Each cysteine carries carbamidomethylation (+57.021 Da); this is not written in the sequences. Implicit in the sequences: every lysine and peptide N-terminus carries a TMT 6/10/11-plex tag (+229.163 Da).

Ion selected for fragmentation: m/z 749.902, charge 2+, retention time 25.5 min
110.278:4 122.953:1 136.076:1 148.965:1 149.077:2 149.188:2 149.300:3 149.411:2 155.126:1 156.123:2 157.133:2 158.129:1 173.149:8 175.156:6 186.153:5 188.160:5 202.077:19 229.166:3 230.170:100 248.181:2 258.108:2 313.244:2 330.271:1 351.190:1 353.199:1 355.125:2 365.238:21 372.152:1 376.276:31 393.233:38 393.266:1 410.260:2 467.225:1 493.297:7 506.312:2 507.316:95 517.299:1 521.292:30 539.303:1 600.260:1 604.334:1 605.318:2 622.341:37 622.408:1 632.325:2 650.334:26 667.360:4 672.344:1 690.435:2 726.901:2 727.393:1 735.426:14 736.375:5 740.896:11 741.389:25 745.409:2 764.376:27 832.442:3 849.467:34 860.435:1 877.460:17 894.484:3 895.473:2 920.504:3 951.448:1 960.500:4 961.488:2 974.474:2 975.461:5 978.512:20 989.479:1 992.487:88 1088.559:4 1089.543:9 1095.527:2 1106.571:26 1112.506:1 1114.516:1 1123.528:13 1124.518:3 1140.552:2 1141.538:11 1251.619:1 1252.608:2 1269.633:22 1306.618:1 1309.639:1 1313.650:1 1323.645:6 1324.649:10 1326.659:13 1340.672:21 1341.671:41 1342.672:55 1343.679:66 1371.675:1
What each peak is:
y1: 376.276
y2: 507.316
y3: 622.341
y4: 735.426
y5: 849.467
y6: 978.512
y7: 1106.571
b1: 393.233
b2: 521.292
b3: 650.334
b4: 764.376
b5: 877.460
b6: 992.487
b7: 1123.528
y3-H2O: 604.334
y3-NH3: 605.318
y5-NH3: 832.442
y6-H2O: 960.500
y6-NH3: 961.488
y7-H2O: 1088.559
y7-NH3: 1089.543
b3-H2O: 632.325
b5-NH3: 860.435
b6-H2O: 974.474
b6-NH3: 975.461
a1: 365.238
a2: 493.297
a7: 1095.527
p-H2O(2+): 740.896
p-NH3(2+): 741.389
internal QE: 258.108
internal QEN: 372.152
imm Y: 136.076
intact tag: 230.170
Call: YQENLDMK, confident
Modifications: only the fixed ones
Chemical formula: C60[13C]8H109N13[15N]2O20S
Calculated mass: 1497.7903 Da
Bonds covered: 7 of 7
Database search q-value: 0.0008
Source protein: Inosine-5'-monophosphate dehydrogenase (guaB, A0A5R9PSR5)
Location: 144-151
Observed mass: 1497.789 Da
Order not shown by the fragments: none

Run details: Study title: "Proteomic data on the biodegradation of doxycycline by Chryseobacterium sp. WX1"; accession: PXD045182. The origin of the sample is Chryseobacterium sp. P567. The sample: strain: WX1; material: cells; time: 24 h; medium: doxycycline degradation medium. Cleaved with trypsin. The measurements used Orbitrap Exploris 480 as the mass spectrometer and HCD for fragmentation.